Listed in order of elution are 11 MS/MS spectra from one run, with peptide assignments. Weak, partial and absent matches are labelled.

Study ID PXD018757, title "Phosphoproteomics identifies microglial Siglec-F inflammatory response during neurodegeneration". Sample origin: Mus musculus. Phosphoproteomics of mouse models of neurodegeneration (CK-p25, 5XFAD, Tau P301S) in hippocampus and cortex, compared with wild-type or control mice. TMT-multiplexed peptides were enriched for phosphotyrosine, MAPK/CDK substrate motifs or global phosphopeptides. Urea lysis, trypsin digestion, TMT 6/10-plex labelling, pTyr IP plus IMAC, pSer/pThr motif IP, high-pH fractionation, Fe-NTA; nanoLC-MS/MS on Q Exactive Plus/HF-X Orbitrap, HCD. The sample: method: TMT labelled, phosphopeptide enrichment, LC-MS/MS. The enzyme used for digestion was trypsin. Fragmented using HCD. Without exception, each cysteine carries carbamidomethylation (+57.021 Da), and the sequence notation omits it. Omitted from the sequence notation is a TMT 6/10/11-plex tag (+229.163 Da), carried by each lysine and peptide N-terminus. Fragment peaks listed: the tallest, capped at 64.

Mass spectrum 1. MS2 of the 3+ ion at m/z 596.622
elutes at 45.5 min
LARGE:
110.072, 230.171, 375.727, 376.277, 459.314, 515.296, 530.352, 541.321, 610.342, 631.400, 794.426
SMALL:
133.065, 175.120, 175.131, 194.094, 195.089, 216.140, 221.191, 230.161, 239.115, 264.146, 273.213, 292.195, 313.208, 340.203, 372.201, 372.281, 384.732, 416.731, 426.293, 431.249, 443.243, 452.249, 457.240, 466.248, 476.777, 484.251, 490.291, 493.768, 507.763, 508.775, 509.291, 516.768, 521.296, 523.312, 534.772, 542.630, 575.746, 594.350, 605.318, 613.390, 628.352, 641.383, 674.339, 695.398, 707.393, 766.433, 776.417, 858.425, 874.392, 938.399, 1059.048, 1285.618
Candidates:
1) M[Oxidation]LDS[Phospho]PSHTAM[Oxidation]K (secure)
PTMs: oxidation on M1, phosphorylation on S4 and oxidation on M10; Molecular formula: C66[13C]8H125N16[15N]2O26PS2; Backbone bonds with an ion: 8 of 10
Peak annotations: immonium H = 110.072, whole tag = 230.171, y1 = 376.277, y5-CH4SO++ = 384.732, y5++ = 416.731, b2-CH4SO = 426.293, y2-CH4SO = 459.314, y7-CH4SO++ = 476.777, b2 = 490.291, y7++ = 508.775, y2 = 523.312, y3-CH4SO = 530.352, b3-CH4SO = 541.321, y3 = 594.350, b3 = 605.318, y4-CH4SO = 631.400, b4-H3PO4 = 674.339, y4 = 695.398, b6-H3PO4 = 858.425, b6-H2O = 938.399

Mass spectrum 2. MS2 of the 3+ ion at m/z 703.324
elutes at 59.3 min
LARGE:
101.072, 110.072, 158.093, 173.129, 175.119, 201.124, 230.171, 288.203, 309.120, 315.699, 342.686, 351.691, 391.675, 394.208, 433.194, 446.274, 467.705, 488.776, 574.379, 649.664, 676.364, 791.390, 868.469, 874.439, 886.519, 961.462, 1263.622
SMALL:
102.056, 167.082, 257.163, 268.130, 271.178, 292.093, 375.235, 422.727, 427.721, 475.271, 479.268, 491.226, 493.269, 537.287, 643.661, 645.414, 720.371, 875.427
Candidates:
1) RGS[Phospho]GDTSISM[Oxidation]DTEASIR (probable)
2) RGSGDT[Phospho]SISM[Oxidation]DTEASIR (outside chance)
Localization is not certain.
PTMs: phosphorylation on S3 and oxidation on M10; Molecular formula: C77[13C]4H140N24[15N]O36PS; Backbone bonds with an ion: 7 of 16
Peak annotations, taking the likeliest candidate: immonium E = 102.056, y1-NH3 = 158.093, y1 = 175.119, whole tag = 230.171, y2-NH3 = 271.178, y2 = 288.203, b5-H3PO4++ = 342.686, y3 = 375.235, b5++ = 391.675, b6-H2O++ = 433.194, y4 = 446.274, b8-H3PO4++ = 493.269, y6 = 676.364, y7 = 791.390, y9-CH4SO = 961.462

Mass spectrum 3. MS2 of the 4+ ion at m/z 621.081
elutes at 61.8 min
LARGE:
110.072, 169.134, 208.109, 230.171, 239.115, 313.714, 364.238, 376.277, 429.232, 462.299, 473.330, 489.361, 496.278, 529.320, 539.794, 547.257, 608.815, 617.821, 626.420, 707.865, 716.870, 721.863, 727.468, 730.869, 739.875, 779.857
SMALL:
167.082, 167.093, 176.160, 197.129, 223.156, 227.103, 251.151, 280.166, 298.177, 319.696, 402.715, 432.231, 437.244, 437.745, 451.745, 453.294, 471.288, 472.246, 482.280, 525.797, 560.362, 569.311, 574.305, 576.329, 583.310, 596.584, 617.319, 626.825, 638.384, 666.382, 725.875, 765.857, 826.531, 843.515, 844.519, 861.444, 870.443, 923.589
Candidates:
1) SDDSKSSS[Phospho]PEPVTHLK (probable)
2) SDDSKSS[Phospho]SPEPVTHLK (outside chance)
Localization is not certain.
PTMs: phosphorylation on S8; Molecular formula: C95[13C]12H177N23[15N]3O38P; Backbone bonds with an ion: 11 of 15
Peak annotations, taking the likeliest candidate: immonium H = 110.072, internal-PV-CO = 169.134, internal-PV = 197.129, internal-HL-CO = 223.156, internal-PE = 227.103, whole tag = 230.171, internal-TH = 239.115, internal-HL = 251.151, internal-PVT-H2O = 280.166, internal-PVT = 298.177, y3++ = 313.714, y4++ = 364.238, y1 = 376.277, b2 = 432.231, y6-H2O++ = 453.294, y6++ = 462.299, y2 = 489.361, b5++ = 496.278, b6++ = 539.794, b3 = 547.257, b7-H2O++ = 574.305, b7++ = 583.310, prec-H3PO4++++ = 596.584, b8-H3PO4++ = 617.821, y3 = 626.420, y4 = 727.468, b10-H3PO4++ = 730.869, b10++ = 779.857, y5 = 826.531, y6 = 923.589

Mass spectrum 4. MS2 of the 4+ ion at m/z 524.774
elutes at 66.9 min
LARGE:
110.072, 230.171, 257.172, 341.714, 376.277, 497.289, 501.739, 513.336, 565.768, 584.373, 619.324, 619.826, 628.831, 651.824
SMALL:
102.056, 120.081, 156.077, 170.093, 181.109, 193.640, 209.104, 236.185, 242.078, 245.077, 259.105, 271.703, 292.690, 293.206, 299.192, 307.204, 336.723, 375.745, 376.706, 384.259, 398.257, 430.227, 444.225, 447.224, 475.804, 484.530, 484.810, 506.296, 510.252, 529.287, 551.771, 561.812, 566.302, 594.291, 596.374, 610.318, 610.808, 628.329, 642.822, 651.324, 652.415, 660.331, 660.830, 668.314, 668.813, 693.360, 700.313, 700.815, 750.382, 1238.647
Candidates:
1) RINS[Phospho]LM[Oxidation]DEDIAHK (secure)
PTMs: phosphorylation on S4 and oxidation on M6; Molecular formula: C80[13C]8H149N22[15N]2O30PS; Backbone bonds with an ion: 6 of 12
Peak annotations: immonium E = 102.056, immonium H = 110.072, internal-AH-CO = 181.109, b1++ = 193.640, internal-AH = 209.104, whole tag = 230.171, internal-DE = 245.077, y2++ = 257.172, y3++ = 292.690, b3++ = 307.204, b4-H3PO4++ = 341.714, y1 = 376.277, b5-H3PO4++ = 398.257, y2 = 513.336, b7-H3PO4++ = 529.287, y3 = 584.373, b3-NH3 = 596.374, b9-H3PO4++ = 651.324, b9-H3PO4++ M+1 = 651.824, b9++ = 700.313, b9++ M+1 = 700.815

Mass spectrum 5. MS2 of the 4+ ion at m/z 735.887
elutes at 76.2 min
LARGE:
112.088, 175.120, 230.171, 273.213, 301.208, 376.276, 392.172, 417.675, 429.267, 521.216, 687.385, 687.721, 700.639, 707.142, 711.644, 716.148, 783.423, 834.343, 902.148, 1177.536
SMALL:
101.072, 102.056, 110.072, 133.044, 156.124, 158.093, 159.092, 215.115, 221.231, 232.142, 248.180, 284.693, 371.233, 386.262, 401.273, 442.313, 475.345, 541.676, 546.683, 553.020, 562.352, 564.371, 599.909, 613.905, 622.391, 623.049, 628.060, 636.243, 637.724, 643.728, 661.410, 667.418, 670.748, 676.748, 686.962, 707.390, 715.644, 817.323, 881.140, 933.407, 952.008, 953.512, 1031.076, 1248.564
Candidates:
1) AQPSTS[Phospho]PKKAPFVPTDECGR (uncertain)
2) AQPST[Phospho]SPKKAPFVPTDECGR (outside chance)
3) AQPS[Phospho]TSPKKAPFVPTDECGR (outside chance)
Localization is not certain.
Peak annotations, taking the likeliest candidate: immonium Q = 101.072, immonium E = 102.056, immonium R-NH3 = 112.088, immonium C(cam) = 133.044, y1-NH3 = 158.093, y1 = 175.120, y2-NH3 = 215.115, whole tag = 230.171, y2 = 232.142, a1 = 273.213, b1 = 301.208, y3 = 392.172, a2 = 401.273, y7++ = 417.675, b2 = 429.267, y4 = 521.216, y5 = 636.243, y14+++ = 687.385, b6-H3PO4 = 783.423, y7-NH3 = 817.323, y7 = 834.343, y8 = 933.407, y10 = 1177.536, y11 = 1248.564

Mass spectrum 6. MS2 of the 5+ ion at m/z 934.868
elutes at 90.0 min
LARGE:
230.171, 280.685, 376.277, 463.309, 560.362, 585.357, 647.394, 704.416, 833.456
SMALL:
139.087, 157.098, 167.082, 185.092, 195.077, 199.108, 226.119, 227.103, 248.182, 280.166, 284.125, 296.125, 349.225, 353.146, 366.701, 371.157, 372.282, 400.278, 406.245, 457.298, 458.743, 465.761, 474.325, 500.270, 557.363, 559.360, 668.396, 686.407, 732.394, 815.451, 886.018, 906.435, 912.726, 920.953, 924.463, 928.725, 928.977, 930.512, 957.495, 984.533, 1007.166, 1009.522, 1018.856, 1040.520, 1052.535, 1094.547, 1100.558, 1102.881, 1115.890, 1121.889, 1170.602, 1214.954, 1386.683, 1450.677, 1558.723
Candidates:
1) GLGQM[Oxidation]TTNADTDGDSYKDKTESVTSGPLS[Phospho]PEGSPSK (uncertain)
2) GLGQM[Oxidation]T[Phospho]TNADTDGDSYKDKTESVTSGPLSPEGSPSK (outside chance)
3) GLGQM[Oxidation]TT[Phospho]NADTDGDSYKDKTESVTSGPLSPEGSPSK (outside chance)
Localization is not certain.
Peak annotations, taking the likeliest candidate: internal-SP-CO = 157.098, internal-SP-H2O = 167.082, internal-SP = 185.092, internal-PE-CO = 199.108, internal-PE = 227.103, whole tag = 230.171, y3++ = 280.685, internal-PEG = 284.125, internal-PEGS = 371.157, a2 = 372.282, y1 = 376.277, b2 = 400.278, b3 = 457.298, y2 = 463.309, y7++ = 465.761, y8-H3PO4++ = 500.270, a4 = 557.363, y3 = 560.362, b4 = 585.357, y4 = 647.394, b5-CH4SO = 668.396, y5-H2O = 686.407, y5 = 704.416, b5 = 732.394, y6-H2O = 815.451, y6 = 833.456, y7 = 930.512, b8-CH4SO = 984.533, b22+++ = 1007.166, b25+++ = 1102.881, b26+++ = 1121.889, b10-CH4SO = 1170.602, b12-CH4SO = 1386.683, b12 = 1450.677, b14-CH4SO = 1558.723

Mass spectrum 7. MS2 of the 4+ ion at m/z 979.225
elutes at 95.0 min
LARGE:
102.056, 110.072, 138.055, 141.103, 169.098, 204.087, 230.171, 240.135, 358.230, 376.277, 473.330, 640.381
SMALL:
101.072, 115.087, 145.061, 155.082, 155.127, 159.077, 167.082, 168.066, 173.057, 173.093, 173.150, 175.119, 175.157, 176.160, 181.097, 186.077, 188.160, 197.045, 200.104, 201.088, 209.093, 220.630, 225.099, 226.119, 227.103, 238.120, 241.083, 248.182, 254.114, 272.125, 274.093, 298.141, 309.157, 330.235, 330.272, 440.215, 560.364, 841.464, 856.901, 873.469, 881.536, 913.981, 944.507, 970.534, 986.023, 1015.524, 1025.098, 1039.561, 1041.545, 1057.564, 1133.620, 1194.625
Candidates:
1) QPTAEGSGSDTHSVESLTAQNLS[Phospho]LHSGTATPPLTGR (outside chance)
2) QPTAEGSGSDTHSVES[Phospho]LTAQNLSLHSGTATPPLTGR (outside chance)
3) QPTAEGSGSDTHSVESLT[Phospho]AQNLSLHSGTATPPLTGR (outside chance)
Localization is not certain.
Peak annotations, taking the likeliest candidate: immonium Q = 101.072, immonium E = 102.056, immonium H = 110.072, y1 = 175.119, whole tag = 230.171, a1 = 330.235, b1 = 358.230, y6 = 640.381, b15++ = 856.901, y10 = 970.534, y11-H2O = 1039.561, y11 = 1057.564, y12 = 1194.625

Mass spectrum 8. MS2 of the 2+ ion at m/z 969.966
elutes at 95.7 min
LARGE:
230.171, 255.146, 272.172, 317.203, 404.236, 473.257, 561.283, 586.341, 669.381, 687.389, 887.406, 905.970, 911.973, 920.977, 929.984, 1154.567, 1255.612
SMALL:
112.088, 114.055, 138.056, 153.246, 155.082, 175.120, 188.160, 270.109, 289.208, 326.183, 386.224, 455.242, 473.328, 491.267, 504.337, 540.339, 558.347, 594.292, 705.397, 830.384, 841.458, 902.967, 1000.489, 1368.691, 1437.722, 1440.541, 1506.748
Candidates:
1) SSS[Phospho]LTPGLGGPDSMAPR (probable)
2) SSSLT[Phospho]PGLGGPDSMAPR (outside chance)
Localization is not certain.
PTMs: phosphorylation on S3; Molecular formula: C75[13C]4H133N21[15N]O30PS; Backbone bonds with an ion: 11 of 16
Peak annotations, taking the likeliest candidate: immonium R-NH3 = 112.088, internal-PG = 155.082, y1 = 175.120, whole tag = 230.171, y2-NH3 = 255.146, internal-GPD = 270.109, y2 = 272.172, a1 = 289.208, b1 = 317.203, y3-NH3 = 326.183, b2-H2O = 386.224, b2 = 404.236, b3-H3PO4 = 473.257, y5 = 561.283, b4-H3PO4 = 586.341, b5-H3PO4 = 687.389, y8 = 830.384, b7-H3PO4 = 841.458, y9 = 887.406, prec-H3PO4++ = 920.977, y10 = 1000.489, y12 = 1154.567, y13 = 1255.612, y14 = 1368.691, y15-H3PO4 = 1437.722

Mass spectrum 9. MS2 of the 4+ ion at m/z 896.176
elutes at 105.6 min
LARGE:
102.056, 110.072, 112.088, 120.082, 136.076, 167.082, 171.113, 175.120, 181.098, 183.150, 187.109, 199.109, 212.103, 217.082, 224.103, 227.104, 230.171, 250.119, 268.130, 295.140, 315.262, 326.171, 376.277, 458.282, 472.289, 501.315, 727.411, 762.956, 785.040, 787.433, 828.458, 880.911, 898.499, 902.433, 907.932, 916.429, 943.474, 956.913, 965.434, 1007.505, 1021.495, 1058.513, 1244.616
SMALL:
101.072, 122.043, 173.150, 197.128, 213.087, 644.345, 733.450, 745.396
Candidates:
1) LDGETAS[Phospho]DSESRAETAPLPTSVDDTPEVLNR (uncertain)
2) LDGETASDS[Phospho]ESRAETAPLPTSVDDTPEVLNR (outside chance)
3) LDGETASDSES[Phospho]RAETAPLPTSVDDTPEVLNR (outside chance)
4) LDGET[Phospho]ASDSESRAETAPLPTSVDDTPEVLNR (outside chance)
Localization is not certain.
Peak annotations, taking the likeliest candidate: immonium E = 102.056, immonium R-NH3 = 112.088, y1 = 175.120, whole tag = 230.171, a1 = 315.262, internal-PEV = 326.171, b2 = 458.282, y4 = 501.315, b4 = 644.345, y6 = 727.411, b5 = 745.396, y7 = 828.458, b15-H3PO4++ = 880.911, b16-H3PO4++ = 916.429, b16-NH3++ = 956.913, b18-H3PO4++ = 1021.495, y9 = 1058.513, y11 = 1244.616

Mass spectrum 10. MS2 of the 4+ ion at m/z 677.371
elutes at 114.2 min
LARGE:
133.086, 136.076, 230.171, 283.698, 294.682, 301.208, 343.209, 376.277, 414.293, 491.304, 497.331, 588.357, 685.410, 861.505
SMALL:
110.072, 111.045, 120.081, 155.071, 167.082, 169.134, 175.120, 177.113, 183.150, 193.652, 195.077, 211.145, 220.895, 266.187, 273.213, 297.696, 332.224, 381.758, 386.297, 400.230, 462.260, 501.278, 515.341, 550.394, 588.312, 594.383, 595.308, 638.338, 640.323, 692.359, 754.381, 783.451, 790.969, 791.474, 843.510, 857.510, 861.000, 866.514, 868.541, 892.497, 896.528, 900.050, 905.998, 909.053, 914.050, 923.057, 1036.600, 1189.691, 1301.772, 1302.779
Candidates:
1) AIT[Phospho]PPVAS[Phospho]PVGRPLYLPPDK (secure)
PTMs: phosphorylation on T3 and phosphorylation on S8; Molecular formula: C114[13C]8H200N26[15N]2O36P2; Backbone bonds with an ion: 9 of 19
Peak annotations: immonium Y = 136.076, internal-PL-CO = 183.150, internal-PL = 211.145, whole tag = 230.171, a1 = 273.213, y3++ = 294.682, b1 = 301.208, y4++ = 343.209, y1 = 376.277, a2 = 386.297, b2 = 414.293, y2 = 491.304, b3-H3PO4 = 497.331, y3 = 588.357, b4-H3PO4 = 594.383, b3 = 595.308, y4 = 685.410, b4 = 692.359, y12++ = 790.969, y12++ M+1 = 791.474, y14-H3PO4++ = 861.000, y14-H3PO4++ M+1 = 861.505, b15-H3PO4++ = 905.998

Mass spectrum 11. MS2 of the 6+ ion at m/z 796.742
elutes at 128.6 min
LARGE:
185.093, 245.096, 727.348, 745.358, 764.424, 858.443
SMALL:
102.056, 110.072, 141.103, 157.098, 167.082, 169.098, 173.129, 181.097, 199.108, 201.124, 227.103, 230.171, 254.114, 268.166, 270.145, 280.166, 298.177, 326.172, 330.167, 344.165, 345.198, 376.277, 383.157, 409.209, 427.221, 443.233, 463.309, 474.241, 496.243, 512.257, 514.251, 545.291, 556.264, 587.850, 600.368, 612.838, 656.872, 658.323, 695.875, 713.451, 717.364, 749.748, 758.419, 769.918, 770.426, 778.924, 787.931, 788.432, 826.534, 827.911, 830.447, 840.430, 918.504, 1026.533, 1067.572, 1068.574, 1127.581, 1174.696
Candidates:
1) DEPSSLPATPEVTEPM[Oxidation]VVSVPSLESPSLPESS[Phospho]PNHILHSK (uncertain)
2) DEPSSLPATPEVTEPM[Oxidation]VVSVPSLESPSLPES[Phospho]SPNHILHSK (outside chance)
Localization is not certain.
Peak annotations, taking the likeliest candidate: immonium E = 102.056, immonium H = 110.072, whole tag = 230.171, internal-PAT = 270.145, internal-SLP-H2O = 280.166, internal-SLP = 298.177, internal-PEV = 326.172, internal-EVT = 330.167, internal-PM[Oxidation]V = 344.165, b1 = 345.198, y1 = 376.277, internal-TPEV = 427.221, internal-PM[Oxidation]VV = 443.233, y2 = 463.309, b2 = 474.241, internal-PATPE = 496.243, internal-PSLES = 514.251, internal-PEVTE = 556.264, y8++ = 587.850, y3 = 600.368, b4 = 658.323, y4 = 713.451, a5 = 717.364, b5-H2O = 727.348, b5 = 745.358, y12-H3PO4++ = 778.924, y5 = 826.534, y12++ = 827.911, a6 = 830.447, b6-H2O = 840.430, b6 = 858.443, b8 = 1026.533, b9 = 1127.581, y8 = 1174.696